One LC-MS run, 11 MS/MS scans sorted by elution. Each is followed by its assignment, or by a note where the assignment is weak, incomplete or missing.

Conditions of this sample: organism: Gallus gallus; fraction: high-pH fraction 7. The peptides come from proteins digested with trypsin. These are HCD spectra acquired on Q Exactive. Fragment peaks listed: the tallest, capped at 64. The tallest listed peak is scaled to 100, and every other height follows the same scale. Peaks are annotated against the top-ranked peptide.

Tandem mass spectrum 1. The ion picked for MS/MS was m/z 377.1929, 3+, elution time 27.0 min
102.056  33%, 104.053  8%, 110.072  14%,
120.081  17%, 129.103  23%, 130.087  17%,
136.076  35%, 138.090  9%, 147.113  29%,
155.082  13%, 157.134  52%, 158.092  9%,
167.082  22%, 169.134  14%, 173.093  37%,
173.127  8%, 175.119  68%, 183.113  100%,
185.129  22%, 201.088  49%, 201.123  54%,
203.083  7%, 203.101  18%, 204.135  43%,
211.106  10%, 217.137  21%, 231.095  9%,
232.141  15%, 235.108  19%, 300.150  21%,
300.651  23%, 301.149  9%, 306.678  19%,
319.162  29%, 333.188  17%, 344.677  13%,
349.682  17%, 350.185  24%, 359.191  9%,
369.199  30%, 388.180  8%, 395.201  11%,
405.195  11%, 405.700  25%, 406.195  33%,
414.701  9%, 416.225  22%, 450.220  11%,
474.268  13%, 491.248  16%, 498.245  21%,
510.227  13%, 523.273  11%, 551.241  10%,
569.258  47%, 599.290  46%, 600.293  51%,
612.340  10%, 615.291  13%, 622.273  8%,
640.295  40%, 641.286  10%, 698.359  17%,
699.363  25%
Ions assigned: y1+ +R = 175.12, y2+ +G = 232.14, y3+ +H = 369.20, y4+ +E = 498.25, y5+ +T = 599.29, y6+ +V = 698.36, y6++ = 349.68, y8+++ +AE = 300.15, y1-NH3+ = 158.09, y7-H2O++ = 405.20, b2-H2O+ = 211.11, a1+ = 102.06, a2+ = 201.12, immonium H = 110.07, y6++ isotope = 350.19, y7-H2O++ isotope = 405.70, y5+ isotope = 600.29, y6+ isotope = 699.36
Possible peptides:
1) EVAEVTEHGR at M+3 [99%]
Matched intensity: 33%

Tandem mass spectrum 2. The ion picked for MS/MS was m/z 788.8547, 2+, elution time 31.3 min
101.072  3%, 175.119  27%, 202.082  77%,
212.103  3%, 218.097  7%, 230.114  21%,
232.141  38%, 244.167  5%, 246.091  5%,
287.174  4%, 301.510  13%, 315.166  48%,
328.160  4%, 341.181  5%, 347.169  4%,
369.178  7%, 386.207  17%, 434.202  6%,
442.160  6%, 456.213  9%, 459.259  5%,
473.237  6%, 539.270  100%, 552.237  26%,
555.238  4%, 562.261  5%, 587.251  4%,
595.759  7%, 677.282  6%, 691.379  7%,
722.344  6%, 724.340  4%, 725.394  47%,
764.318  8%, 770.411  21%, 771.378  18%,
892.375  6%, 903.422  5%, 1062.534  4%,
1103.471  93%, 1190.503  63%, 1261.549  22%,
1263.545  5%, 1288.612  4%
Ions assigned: y1+ +R = 175.12, y2+ +G = 232.14, y3+ +D = 347.17, y4+ +S = 434.20, y6+ +QD = 677.28, y7+ +S = 764.32, y8+ +Q = 892.38, y10+ +PN = 1103.47, y10++ = 552.24, y11+ +S = 1190.50, y11++ = 595.76, y12+ +A = 1261.55, b2+ +SN = 202.08, b3+ +L = 315.17, b4+ +A = 386.21, b5+ +S = 473.24, y11-NH3++ = 587.25, b4-NH3+ = 369.18, b5-NH3+ = 456.21, a3+ = 287.17, internal PN = 212.10, immonium Q = 101.07
Possible peptides:
1) SNLASPNQSQDSDGR at M+1 [99%]
Matched intensity: 62%

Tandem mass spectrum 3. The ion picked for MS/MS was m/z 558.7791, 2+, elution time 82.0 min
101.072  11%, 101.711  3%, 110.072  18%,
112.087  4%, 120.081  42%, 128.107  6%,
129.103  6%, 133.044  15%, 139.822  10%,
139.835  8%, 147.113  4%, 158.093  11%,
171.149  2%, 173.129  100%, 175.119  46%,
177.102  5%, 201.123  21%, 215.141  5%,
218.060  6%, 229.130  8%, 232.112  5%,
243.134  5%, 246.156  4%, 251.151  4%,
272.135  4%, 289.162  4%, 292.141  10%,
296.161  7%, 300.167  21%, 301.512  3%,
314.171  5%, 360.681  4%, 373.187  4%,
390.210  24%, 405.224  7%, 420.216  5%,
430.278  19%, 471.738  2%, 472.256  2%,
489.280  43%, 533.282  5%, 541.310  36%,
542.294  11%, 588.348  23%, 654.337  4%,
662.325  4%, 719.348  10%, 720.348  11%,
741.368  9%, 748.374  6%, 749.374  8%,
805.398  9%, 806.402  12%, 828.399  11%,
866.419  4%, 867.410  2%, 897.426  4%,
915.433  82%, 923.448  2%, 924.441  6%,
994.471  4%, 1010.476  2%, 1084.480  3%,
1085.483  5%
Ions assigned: y1+ +R = 175.12, y2+ +A = 246.16, y5+ +NFF = 654.34, y6+ +S = 741.37, y7+ +S = 828.40, y8+ +S = 915.43, b2+ +TV = 201.12, y1-NH3+ = 158.09, y2-NH3+ = 229.13, y8-H2O+ = 897.43, a2+ = 173.13, immonium R-NH3 = 112.09, immonium F = 120.08
Possible peptides:
1) TVSSSNFFAR at M+1 [99%]
Matched intensity: 44%

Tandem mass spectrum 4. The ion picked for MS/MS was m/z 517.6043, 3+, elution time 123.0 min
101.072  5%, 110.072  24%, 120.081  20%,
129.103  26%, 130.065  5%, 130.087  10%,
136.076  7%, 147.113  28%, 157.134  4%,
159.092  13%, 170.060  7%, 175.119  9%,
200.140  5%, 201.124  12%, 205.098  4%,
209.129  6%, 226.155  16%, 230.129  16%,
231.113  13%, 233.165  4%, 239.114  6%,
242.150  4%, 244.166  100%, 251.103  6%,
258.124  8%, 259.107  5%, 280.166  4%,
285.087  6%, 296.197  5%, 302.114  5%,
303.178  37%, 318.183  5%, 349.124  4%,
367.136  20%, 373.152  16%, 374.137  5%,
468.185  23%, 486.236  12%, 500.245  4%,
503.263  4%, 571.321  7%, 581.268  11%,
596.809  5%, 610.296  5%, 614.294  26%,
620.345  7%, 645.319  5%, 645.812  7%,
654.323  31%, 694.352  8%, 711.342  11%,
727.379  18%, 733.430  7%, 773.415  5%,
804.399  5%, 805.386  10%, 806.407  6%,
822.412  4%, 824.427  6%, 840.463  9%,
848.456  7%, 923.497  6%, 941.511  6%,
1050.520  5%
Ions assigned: y1+ +K = 147.11, y2+ +P = 244.17, y5+ +HND = 610.30, y6+ +T = 711.34, y7+ +L = 824.43, b3+ +QFD[Dehydrated] = 373.15, b4+ +I = 486.24, b5+ +Q = 614.29, b6+ +L = 727.38, b7+ +L = 840.46, b8+ +T = 941.51, b10++ +HN = 596.81, b11++ +D = 654.32, y1-H2O+ = 129.10, y1-NH3+ = 130.09, y2-H2O+ = 226.16, b2-H2O+ = 258.12, b2-NH3+ = 259.11, b8-H2O+ = 923.50, b11-H2O++ = 645.32, b11-NH3++ = 645.81, a1+ = 101.07, internal TH = 239.11, internal IQ = 242.15, internal HND = 367.14, internal THND = 468.19, immonium H = 110.07, immonium F = 120.08
Possible peptides:
1) QFD[Dehydrated]IQLLTHNDPK [60%]
2) another sequence or form [40%]

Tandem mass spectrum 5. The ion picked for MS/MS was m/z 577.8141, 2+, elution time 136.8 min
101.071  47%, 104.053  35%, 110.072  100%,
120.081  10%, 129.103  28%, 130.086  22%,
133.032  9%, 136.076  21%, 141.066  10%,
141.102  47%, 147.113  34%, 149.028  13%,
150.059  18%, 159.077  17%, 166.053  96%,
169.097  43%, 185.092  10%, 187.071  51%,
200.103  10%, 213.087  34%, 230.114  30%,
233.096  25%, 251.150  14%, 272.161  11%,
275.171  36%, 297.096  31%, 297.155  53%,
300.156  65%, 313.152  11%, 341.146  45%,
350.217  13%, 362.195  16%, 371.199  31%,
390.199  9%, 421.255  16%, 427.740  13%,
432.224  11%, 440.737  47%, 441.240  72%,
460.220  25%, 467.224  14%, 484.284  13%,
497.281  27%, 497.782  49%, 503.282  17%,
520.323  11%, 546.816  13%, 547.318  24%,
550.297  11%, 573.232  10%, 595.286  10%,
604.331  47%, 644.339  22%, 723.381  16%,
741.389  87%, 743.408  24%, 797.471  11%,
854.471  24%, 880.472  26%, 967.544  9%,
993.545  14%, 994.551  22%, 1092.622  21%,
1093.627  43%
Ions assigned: y1+ +K = 147.11, y3+ +GA = 275.17, y4+ +D = 390.20, y5+ +L = 503.28, b4+ = 467.22, y1-H2O+ = 129.10, y1-NH3+ = 130.09, immonium H = 110.07
Possible peptides:
1) TDHLLALDGAK at M+1 [80%]
2) another sequence or form [20%]

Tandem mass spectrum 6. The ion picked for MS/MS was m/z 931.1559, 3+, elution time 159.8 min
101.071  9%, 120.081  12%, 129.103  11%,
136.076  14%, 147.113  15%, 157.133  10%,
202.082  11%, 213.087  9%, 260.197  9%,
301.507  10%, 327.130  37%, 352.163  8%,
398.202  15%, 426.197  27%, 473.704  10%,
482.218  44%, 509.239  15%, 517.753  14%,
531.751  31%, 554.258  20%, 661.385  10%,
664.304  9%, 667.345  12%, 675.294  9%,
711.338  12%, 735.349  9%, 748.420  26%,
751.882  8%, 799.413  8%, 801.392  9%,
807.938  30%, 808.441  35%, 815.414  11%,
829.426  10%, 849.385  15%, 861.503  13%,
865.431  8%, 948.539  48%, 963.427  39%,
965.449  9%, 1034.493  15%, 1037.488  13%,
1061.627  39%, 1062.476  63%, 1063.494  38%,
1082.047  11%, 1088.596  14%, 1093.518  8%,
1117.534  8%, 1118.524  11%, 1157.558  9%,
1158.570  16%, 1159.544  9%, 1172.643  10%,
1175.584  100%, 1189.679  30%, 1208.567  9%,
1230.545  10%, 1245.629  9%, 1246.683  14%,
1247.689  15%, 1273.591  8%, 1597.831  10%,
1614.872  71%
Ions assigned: y1+ +K = 147.11, y2+ +L = 260.20, y6+ = 661.39, y7+ +S = 748.42, y8+ +L = 861.50, y9+ +S = 948.54, y10+ +L = 1061.63, y11+ +Q = 1189.68, y15+ = 1614.87, y15++ = 807.94, b3+ +VDH = 352.16, b6+ +PSQ = 664.30, b7+ +A = 735.35, b8+ +N = 849.39, b9+ +N = 963.43, b9++ = 482.22, b10++ +V = 531.75, b11+ +I = 1175.58, y1-H2O+ = 129.10, y11-NH3+ = 1172.64, y15-NH3+ = 1597.83, b9-NH3++ = 473.70, internal SN = 202.08, internal PD = 213.09, internal PDN = 327.13, internal PDNV = 426.20, internal PDNVQ = 554.26, internal PDNVQL = 667.35, immonium Q = 101.07, y15++ isotope = 808.44
Possible peptides:
1) VDHPSQANNVIPDNVQLSLSSNSLLK at M+2 [99%]
Matched intensity: 62%

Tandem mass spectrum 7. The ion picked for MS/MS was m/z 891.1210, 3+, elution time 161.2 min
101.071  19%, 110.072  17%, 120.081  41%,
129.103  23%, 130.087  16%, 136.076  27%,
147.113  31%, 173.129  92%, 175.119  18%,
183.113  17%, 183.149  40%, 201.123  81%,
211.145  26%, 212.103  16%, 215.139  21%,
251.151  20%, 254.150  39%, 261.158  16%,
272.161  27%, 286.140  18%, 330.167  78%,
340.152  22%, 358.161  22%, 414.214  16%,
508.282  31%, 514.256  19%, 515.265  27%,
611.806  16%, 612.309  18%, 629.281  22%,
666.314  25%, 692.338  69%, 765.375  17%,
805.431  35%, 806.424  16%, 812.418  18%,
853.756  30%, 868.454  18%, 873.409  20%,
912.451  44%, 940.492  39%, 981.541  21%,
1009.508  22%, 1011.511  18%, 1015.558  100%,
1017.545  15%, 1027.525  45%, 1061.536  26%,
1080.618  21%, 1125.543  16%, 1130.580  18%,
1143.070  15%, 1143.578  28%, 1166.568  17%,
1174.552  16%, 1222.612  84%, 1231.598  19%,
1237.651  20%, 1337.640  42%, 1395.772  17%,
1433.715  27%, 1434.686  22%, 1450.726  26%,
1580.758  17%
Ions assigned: y1+ +K = 147.11, y6+ = 692.34, y7+ +L = 805.43, y9+ +PL = 1015.56, y9++ = 508.28, y10+ +D = 1130.58, y13+ +TDS = 1433.72, b2+ +LH = 251.15, b3+ +Y = 414.21, b4+ +T = 515.27, b5+ +P = 612.31, b7+ +SL = 812.42, b8+ +Q = 940.49, b9+ +S = 1027.53, b9++ = 514.26, b11+ +PI = 1237.65, y1-H2O+ = 129.10, y1-NH3+ = 130.09, y14-NH3++ = 765.38, b9-H2O+ = 1009.51, internal TPS = 286.14, internal ITD = 330.17, internal PITDSD = 629.28, immonium Q = 101.07, immonium H = 110.07, immonium Y = 136.08
Possible peptides:
1) LHYTPSLQSPITDSDPLLGQSSWK at M+1 [99%]
Matched intensity: 43%

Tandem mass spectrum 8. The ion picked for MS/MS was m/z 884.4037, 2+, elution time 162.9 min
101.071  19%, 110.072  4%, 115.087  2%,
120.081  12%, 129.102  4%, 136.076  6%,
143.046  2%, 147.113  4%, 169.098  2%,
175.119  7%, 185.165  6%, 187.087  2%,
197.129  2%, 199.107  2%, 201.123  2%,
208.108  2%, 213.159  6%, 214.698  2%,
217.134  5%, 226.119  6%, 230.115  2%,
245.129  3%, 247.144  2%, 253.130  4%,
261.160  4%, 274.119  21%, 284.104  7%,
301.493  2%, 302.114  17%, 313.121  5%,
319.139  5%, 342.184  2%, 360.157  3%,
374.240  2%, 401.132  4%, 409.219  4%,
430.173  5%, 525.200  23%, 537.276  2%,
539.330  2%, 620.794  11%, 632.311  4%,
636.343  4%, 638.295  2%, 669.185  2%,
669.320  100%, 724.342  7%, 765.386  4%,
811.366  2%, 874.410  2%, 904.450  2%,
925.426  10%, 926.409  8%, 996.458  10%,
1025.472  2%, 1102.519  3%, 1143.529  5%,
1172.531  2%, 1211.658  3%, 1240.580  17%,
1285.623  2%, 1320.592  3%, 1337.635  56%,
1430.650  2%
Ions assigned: y1+ +R = 175.12, y3+ +SF = 409.22, y4+ +Q = 537.28, y5+ +V = 636.34, y6+ +E = 765.39, y7+ +C[Carbamidomethyl] = 925.43, y8+ +A = 996.46, y9+ +F = 1143.53, y10+ +P = 1240.58, y10++ = 620.79, y11+ +P = 1337.64, y11++ = 669.32, b2+ +DW = 302.11, b3+ +Q = 430.17, y11-NH3+ = 1320.59, y12-H2O++ = 724.34, b2-H2O+ = 284.10, a2+ = 274.12, internal PF-CO = 217.13, internal QP = 226.12, internal PF = 245.13, internal PPF = 342.18, immonium Q = 101.07, immonium F = 120.08
Possible peptides:
1) DWQPPFAC[Carbamidomethyl]EVQSFR at M+1 [98%]
Matched intensity: 71%

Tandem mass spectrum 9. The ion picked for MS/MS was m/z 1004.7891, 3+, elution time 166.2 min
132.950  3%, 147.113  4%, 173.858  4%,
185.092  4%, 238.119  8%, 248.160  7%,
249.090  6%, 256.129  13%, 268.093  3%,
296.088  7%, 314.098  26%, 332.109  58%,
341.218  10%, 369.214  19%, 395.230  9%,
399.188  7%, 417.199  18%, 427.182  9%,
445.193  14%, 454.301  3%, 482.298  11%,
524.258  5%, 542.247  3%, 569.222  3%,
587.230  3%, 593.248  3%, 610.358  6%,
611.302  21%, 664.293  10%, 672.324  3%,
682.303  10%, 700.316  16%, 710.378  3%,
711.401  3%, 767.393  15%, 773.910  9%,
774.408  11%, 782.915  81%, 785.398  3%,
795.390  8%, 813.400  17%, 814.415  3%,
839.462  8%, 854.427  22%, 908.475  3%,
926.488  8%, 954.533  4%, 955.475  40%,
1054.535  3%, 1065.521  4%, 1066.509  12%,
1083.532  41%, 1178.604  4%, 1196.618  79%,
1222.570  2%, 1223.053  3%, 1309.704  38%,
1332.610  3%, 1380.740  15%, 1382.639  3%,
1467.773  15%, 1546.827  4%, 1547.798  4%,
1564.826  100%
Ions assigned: no ion series assigned
Possible peptides: unassigned

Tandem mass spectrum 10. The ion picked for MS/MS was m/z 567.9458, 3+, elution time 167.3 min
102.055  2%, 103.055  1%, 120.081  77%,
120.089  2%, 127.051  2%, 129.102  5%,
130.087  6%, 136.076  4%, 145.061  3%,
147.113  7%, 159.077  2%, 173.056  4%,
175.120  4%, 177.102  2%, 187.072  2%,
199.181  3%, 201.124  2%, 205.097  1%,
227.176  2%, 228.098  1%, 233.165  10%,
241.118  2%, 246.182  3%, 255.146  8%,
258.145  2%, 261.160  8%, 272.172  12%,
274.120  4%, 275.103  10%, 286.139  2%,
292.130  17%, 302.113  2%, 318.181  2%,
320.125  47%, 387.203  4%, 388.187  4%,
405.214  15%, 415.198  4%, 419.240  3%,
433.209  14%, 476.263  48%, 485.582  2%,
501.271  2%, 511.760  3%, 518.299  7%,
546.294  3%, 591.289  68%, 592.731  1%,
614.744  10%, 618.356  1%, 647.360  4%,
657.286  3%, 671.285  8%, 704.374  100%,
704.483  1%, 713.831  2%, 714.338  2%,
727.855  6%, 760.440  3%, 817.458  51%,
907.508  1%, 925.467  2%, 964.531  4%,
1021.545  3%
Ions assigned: y1+ +K = 147.11, y5+ = 647.36, y6+ +I = 760.44, y7+ +F = 907.51, b2+ +GE = 187.07, y1-H2O+ = 129.10, y1-NH3+ = 130.09, y2-NH3+ = 258.15, a2+ = 159.08, immonium E = 102.06, immonium F = 120.08, immonium Y = 136.08
Possible peptides:
1) GEEVSEYFIC[Carbamidomethyl]VLQK at M+1 [65%]
2) another sequence or form [35%]

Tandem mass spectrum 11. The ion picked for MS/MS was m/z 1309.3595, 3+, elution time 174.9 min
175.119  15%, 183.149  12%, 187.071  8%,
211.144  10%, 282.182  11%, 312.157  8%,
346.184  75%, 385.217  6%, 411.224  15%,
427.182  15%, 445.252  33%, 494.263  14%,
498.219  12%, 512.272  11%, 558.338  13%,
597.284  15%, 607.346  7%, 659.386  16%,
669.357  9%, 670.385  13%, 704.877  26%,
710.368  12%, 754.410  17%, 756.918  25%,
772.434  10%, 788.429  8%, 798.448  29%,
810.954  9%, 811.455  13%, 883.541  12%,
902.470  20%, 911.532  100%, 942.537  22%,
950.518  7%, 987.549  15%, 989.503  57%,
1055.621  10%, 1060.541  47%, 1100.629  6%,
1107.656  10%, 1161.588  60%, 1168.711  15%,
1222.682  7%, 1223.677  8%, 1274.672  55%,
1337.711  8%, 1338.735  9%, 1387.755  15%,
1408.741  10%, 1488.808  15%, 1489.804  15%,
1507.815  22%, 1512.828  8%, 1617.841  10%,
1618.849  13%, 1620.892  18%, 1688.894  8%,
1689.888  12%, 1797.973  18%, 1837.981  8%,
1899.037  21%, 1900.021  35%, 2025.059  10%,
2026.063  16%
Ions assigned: y1+ +R = 175.12, y3+ +GN = 346.18, y4+ +V = 445.25, y5+ +L = 558.34, y6+ +T = 659.39, y7+ +E = 788.43, y8+ +N = 902.47, y9+ +S = 989.50, y10+ +A = 1060.54, y11+ +T = 1161.59, y12+ +L = 1274.67, y13+ +I = 1387.76, y14+ +T = 1488.81, y15+ +E = 1617.84, y16+ +A = 1688.89, y18+ +PI = 1899.04, b3+ +RVE = 385.22, b6+ +ATL = 670.39, b7+ +Q = 798.45, b8+ +L = 911.53, b10+ +PV = 1107.66, b11+ +D = 1222.68, b12+ +D = 1337.71, b12++ = 669.36, b13+ +A = 1408.74, b13++ = 704.88, b14+ +V = 1507.82, b14++ = 754.41, b15+ +I = 1620.89, b15++ = 810.95, b19+ = 2025.06, b14-H2O+ = 1489.80, a8+ = 883.54, internal LP-CO = 183.15, internal DA = 187.07, internal LP = 211.14, internal PIA = 282.18, internal PVD = 312.16, internal PIAE = 411.22, internal PVDD = 427.18, internal PVDDA = 498.22, internal PIAET = 512.27, b15++ isotope = 811.46, b11+ isotope = 1223.68, y15+ isotope = 1618.85, y16+ isotope = 1689.89, b19+ isotope = 2026.06
Possible peptides:
1) RVEATLQLPVDDAVISESTPIAETILTASNETLVGNR at M+3 [99%]
Matched intensity: 80%